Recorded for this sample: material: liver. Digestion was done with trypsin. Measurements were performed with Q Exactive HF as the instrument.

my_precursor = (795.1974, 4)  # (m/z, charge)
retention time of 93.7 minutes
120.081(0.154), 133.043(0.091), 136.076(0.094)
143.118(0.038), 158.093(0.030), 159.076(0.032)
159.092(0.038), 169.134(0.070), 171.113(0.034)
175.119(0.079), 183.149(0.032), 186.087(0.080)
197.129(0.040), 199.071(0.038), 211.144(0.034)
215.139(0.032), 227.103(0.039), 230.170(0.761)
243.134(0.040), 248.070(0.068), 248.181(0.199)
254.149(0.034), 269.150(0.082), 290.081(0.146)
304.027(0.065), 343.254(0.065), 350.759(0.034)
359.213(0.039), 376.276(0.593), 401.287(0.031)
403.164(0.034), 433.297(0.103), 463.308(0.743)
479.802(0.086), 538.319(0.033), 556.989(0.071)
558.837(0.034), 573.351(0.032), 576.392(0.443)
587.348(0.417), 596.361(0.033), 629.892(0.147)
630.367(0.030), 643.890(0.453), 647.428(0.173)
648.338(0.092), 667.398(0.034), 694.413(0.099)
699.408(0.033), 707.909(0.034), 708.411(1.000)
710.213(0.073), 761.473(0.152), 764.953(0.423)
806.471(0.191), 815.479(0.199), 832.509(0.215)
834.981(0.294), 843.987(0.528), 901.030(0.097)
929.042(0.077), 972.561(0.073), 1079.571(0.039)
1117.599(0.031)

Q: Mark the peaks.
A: y1 +K[TMT6plex] = 376.276, y2 +S = 463.308, y3 +L = 576.392, y4 +A = 647.428, y5 +N = 761.473, y6 +A = 832.509, b1 +[TMT6plex]-I = 343.254, b2^2 +K[TMT6plex] = 350.759, b4^2 +EE = 479.802, b6^2 +GT = 558.837, b7^2 +G = 587.348, b8^2 +I = 643.890, b9^2 +E = 708.411, b10^2 +L = 764.953, b11^2 +T = 815.479, b12^2 +G = 843.987, b14^2 +IG = 929.042, b15^2 +S = 972.561, b9-H2O^2 = 699.408, b11-H2O^2 = 806.471, b12-H2O^2 = 834.981, internal GI-CO = 143.118, internal AN-CO = 158.093, internal GT = 159.076, internal GI = 171.113, internal AN = 186.087, internal LT-H2O = 197.129, internal LT = 215.139, internal IE = 243.134, internal SC[Carbamidomethyl] = 248.070, internal C[Carbamidomethyl]E = 290.081, internal C[Carbamidomethyl]EI = 403.164, imm(C(cam)) = 133.043, whole tag = 230.170

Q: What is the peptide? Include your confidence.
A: [TMT6plex]-IK[TMT6plex]EEGTGIELTGIGSC[Carbamidomethyl]EIANALSK[TMT6plex] [99%]